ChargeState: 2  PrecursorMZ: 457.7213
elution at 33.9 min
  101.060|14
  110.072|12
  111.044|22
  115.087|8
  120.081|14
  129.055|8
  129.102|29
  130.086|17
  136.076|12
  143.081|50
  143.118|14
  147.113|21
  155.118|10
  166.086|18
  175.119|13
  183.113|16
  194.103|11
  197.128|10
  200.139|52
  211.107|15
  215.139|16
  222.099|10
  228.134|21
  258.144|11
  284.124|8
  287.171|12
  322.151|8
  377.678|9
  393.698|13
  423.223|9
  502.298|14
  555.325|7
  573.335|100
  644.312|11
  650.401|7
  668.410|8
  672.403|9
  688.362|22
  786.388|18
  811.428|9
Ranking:
#1 M(+15.99)RSTFQ(+0.98)K [35%]
Observed mass: 913.428 Da
Matched peaks:
- Imm-F, 120.081
- y1-H2O+, 129.102
- y1-NH3+, 130.086
- y1+, 147.113
- y2-H2O+, 258.144
- y3+, 423.223

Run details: The sample comes from Drosophila melanogaster. enzyme=trypsin. The mass spectrometer used was Q Exactive, with HCD as the fragmentation method.